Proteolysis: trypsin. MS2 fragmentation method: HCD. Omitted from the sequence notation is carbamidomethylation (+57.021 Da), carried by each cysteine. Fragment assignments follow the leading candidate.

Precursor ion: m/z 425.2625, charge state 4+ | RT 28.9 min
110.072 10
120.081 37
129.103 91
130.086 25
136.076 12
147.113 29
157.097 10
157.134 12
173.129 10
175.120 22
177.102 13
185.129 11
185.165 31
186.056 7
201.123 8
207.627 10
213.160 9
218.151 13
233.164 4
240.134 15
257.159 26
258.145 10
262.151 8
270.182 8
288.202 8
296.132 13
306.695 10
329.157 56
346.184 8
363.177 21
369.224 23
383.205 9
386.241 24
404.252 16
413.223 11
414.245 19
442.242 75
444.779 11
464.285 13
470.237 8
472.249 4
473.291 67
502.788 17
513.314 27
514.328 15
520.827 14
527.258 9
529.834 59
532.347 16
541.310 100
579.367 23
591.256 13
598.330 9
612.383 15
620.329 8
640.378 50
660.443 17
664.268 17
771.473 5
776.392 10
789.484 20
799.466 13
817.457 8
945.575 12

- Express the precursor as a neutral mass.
  Computed: 1697.021 Da. Method: (m/z − 1.00728) × 4.

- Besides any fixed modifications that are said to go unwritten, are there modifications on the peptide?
  No, none.

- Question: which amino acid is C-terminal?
  Residue: lysine (K).

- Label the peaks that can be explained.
  147.113 is y_1 +K, 218.151 is y_2 +A, 404.252 is y_4 +SV, 532.347 is y_5 +K, 660.443 is y_6 +K, 789.484 is y_7 +E, 444.779 is y_8^2 +V, 945.575 is y_9 +G, 473.291 is y_9^2, 529.834 is y_10^2 +L, 579.367 is y_11^2 +V, 329.157 is b_3 +GRD, 442.242 is b_4 +I, 541.310 is b_5 +V, 640.378 is b_6 +V, 129.103 is y_1-H2O, 130.086 is y_1-NH3, 201.123 is y_2-NH3, 386.241 is y_4-H2O, 771.473 is y_7-H2O, 464.285 is y_9-H2O^2, 520.827 is y_10-H2O^2, 262.151 is b_5-H2O^2, 414.245 is a_4, 513.314 is a_5, 612.383 is a_6, 157.097 is internal-GV, 185.165 is internal-IV-CO, 213.160 is internal-IV, 240.134 is internal-EK-H2O, 258.145 is internal-EK, 270.182 is internal-VLG

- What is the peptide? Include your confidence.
  GRDIVVLGVEKKSVAK
Est. probability: 99%

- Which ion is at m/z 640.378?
  You are looking at b_6 at m/z 640.378, which corresponds to the first 6 residues (GRDIVV), charge 1+.

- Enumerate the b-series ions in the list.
  b3, b4, b5 and b6.

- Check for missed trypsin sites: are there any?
  Cleavage was missed after R2, K11 and K12, for a total of 3.

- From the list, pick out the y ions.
  y1, y2, y4, y5, y6, y7, y8, y9, y10 and y11.